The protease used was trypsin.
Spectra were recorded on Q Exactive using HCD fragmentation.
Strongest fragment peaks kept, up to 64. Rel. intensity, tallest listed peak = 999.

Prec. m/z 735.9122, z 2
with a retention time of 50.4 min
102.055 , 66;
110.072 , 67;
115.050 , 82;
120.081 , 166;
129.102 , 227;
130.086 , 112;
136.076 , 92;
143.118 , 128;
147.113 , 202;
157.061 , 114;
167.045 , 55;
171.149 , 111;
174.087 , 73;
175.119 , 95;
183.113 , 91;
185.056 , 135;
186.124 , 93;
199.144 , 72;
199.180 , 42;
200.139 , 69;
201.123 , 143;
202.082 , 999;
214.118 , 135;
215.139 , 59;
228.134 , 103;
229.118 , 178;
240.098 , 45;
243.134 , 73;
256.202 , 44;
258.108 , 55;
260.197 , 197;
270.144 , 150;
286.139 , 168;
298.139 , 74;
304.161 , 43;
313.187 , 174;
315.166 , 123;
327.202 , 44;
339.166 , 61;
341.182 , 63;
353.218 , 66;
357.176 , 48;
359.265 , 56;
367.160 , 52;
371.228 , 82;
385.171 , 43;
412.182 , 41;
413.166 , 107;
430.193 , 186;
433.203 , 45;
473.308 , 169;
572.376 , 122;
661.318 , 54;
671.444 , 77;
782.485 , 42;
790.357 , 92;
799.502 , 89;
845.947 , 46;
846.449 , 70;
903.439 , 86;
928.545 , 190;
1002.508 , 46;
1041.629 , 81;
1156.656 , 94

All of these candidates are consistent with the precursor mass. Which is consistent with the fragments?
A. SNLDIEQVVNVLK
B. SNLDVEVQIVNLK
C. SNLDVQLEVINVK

Answer: A
Matching the b and y ions to the spectrum gives 13 for A, 8 for B and 8 for C.

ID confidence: 0.99
Peaks accounted for:
| m/z | ion |
|---|---|
| 102.055 | imm(E) |
| 129.102 | y1-18 |
| 130.086 | y1-17 |
| 147.113 | y1 |
| 171.149 | internal VV-28 |
| 174.087 | a2 |
| 185.056 | b2-17 |
| 186.124 | internal VN-28 |
| 199.144 | internal VV |
| 200.139 | internal NL-28 |
| 201.123 | internal LD-28 |
| 202.082 | b2 |
| 214.118 | internal VN |
| 215.139 | internal IE-28 |
| 228.134 | internal NL |
| 229.118 | internal LD |
| 240.098 | internal EQ-18 |
| 243.134 | internal IE |
| 258.108 | internal EQ |
| 260.197 | y2 |
| 298.139 | b3-17 |
| 313.187 | internal VVN |
| 315.166 | b3 |
| 327.202 | internal QVV |
| 339.166 | internal EQV-18 |
| 357.176 | internal EQV |
| 359.265 | y3 |
| 412.182 | b4-18 |
| 413.166 | b4-17 |
| 430.193 | b4 |
| 473.308 | y4 |
| 572.376 | y5 |
| 671.444 | y6 |
| 799.502 | y7 |
| 928.545 | y8 |
| 1041.629 | y9 |
| 1156.656 | y10 |